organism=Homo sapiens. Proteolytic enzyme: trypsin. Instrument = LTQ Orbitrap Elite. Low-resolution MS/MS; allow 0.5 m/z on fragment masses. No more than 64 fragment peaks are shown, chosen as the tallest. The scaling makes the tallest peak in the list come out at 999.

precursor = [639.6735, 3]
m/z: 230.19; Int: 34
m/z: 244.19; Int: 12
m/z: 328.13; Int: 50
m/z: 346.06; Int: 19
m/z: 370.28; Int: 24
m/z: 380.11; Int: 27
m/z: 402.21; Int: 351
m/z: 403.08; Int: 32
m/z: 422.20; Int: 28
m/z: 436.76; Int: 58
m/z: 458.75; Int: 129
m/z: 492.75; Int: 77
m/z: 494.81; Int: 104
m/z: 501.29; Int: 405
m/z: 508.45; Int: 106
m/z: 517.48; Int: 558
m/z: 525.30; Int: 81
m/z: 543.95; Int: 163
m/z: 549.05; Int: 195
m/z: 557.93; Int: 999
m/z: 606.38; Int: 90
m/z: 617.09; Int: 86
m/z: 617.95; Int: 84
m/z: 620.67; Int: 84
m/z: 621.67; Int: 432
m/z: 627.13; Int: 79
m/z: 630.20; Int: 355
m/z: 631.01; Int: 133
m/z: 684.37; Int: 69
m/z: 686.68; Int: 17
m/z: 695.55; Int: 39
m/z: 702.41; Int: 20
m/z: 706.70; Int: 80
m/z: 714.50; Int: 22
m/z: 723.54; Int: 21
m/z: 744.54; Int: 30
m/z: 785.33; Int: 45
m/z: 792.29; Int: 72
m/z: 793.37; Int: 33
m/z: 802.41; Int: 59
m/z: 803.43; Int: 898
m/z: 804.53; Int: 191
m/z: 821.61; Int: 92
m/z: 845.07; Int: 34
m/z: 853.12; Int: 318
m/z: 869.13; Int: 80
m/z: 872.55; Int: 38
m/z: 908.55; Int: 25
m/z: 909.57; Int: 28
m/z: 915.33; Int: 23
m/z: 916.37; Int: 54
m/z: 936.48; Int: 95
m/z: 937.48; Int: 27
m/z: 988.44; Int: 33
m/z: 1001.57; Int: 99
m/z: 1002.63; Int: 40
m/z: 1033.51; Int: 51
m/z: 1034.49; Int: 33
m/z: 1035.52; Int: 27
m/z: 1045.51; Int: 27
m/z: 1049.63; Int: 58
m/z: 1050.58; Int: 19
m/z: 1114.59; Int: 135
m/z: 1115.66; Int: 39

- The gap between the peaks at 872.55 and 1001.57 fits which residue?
  Gap of 129.02 observed, consistent with residue mass 129.04 for glutamate (E).

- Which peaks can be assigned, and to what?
  803.43 → y6
402.21 → y6 2+
916.37 → y7 +L
458.75 → y7 2+
1045.51 → y8 +E
853.12 → y14 2+
909.57 → y15 2+ +L
744.54 → b7
872.55 → b8 +Q
436.76 → b8 2+
1001.57 → b9 +E
501.29 → b9 2+
1114.59 → b10 +L
557.93 → b10 2+
606.38 → b11 2+ +P
723.54 → b13 2+ +SM(ox)
869.13 → b15 2+ +YQ
785.33 → y6-H2O
549.05 → b10-H2O 2+
804.53 → y6 iso1
1002.63 → b9 iso1
1115.66 → b10 iso1

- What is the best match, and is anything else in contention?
  VLSR(+6)PNAQELPSM(ox)YQR(+6)
Probability: 0.99